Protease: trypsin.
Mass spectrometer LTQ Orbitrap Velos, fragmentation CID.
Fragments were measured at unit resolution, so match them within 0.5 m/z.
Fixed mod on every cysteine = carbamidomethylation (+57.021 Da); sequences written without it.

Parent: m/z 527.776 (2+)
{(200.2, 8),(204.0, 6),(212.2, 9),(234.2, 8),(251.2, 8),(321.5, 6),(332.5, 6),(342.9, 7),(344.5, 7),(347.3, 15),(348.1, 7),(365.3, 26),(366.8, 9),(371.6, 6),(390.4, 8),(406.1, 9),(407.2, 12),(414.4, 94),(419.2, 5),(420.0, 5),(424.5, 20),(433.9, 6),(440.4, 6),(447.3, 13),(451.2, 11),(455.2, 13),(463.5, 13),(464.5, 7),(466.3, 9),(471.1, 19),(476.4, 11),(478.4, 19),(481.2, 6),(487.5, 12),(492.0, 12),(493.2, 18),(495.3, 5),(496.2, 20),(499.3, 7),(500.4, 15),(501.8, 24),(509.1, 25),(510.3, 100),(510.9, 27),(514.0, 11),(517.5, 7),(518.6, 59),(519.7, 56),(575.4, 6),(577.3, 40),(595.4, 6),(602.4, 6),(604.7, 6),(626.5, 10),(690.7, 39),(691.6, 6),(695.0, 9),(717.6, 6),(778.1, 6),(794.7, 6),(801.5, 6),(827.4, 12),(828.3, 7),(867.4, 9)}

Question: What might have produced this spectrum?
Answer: NLHLSM(ox)APR
P(correct): 99%

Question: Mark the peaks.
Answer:
414.4	y7++
518.6	precursor-H2O++
577.3	y5
690.7	y6
365.3	b3
471.1	y8++
478.4	b4
347.3	b3-H2O
827.4	y7
200.2	a2
828.3	y7 isotope
691.6	y6 isotope

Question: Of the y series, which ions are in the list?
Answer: y5, y6, y7 and y8.

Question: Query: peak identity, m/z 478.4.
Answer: m/z 478.4 is assigned as b4, that is, the first 4 residues (NLHL), charge 1+.

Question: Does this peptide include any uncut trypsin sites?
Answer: No.

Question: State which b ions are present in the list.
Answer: b3 and b4.